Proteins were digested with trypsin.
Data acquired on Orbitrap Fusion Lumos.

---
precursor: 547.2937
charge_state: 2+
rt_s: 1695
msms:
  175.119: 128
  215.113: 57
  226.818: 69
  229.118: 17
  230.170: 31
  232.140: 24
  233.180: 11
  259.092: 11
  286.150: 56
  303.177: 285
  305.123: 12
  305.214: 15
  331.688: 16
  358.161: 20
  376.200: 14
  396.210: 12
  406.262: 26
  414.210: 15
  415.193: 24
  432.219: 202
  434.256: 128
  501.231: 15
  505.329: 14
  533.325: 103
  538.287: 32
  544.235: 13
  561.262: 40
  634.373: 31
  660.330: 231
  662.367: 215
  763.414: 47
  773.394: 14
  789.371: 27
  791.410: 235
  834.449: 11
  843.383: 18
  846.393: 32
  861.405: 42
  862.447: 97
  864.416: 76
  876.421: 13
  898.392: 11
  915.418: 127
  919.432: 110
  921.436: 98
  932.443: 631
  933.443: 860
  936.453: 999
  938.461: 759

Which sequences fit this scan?
[TMTpro]-EVEEAGR
Estimated probability: 99%

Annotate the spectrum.
y3 (303.177), b4 (791.410), y6 (660.330), b3 (662.367), y4 (432.219), y1 (175.119), b1 (434.256), b2 (533.325), b5 (862.447), y2-NH3 (215.113), y3-NH3 (286.150), a4 (763.414), y5 (561.262), precursor-H2O²⁺ (538.287), a3 (634.373), a1 (406.262), y4-NH3 (415.193), y2 (232.140), int(VEE) (358.161), tag ion (305.214), y4-H2O (414.210), a2 (505.329), b4-H2O (773.394), y5-NH3 (544.235), a5 (834.449)

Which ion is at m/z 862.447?
The signal at m/z 862.447 is annotated b5: the first 5 residues (EVEEA), charge 1+.